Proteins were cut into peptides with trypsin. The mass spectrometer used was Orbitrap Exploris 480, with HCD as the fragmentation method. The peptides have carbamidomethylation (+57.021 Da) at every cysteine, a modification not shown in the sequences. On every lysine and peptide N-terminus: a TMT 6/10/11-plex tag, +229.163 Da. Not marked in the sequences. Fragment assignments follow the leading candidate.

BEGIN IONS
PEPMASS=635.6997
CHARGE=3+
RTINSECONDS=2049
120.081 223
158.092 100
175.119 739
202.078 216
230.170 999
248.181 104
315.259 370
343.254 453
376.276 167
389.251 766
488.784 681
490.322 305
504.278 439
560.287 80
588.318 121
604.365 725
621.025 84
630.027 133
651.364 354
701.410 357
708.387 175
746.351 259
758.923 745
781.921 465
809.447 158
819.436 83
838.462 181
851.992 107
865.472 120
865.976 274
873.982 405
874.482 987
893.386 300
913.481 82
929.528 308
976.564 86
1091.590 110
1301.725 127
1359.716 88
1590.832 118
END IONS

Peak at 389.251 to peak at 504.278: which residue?
The gap equals 115.027 and corresponds to aspartate (D), which has a residue mass of 115.027.

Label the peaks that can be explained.
175.119 -> y_1, 389.251 -> y_3, 504.278 -> y_4, 976.564 -> y_6, 488.784 -> y_6²⁺, 1091.590 -> y_7, 1301.725 -> y_9, 651.364 -> y_9²⁺, 708.387 -> y_10²⁺, 781.921 -> y_11²⁺, 343.254 -> b_1, 490.322 -> b_2, 604.365 -> b_3, 929.528 -> b_6, 758.923 -> b_9²⁺, 809.447 -> b_10²⁺, 158.092 -> y_1-NH3, 315.259 -> a_1, 630.027 -> prec-NH3³⁺, 588.318 -> int DKN[Deamidated], 913.481 -> int PIDKN[Deamidated]D, 120.081 -> imm F, 230.170 -> intact tag

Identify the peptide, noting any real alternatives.
IFNPIDKN[Deamidated]DTLR [confident, 99%]

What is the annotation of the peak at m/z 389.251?
Peak at m/z 389.251, assigned y_3: the last 3 residues (TLR), charge 1+.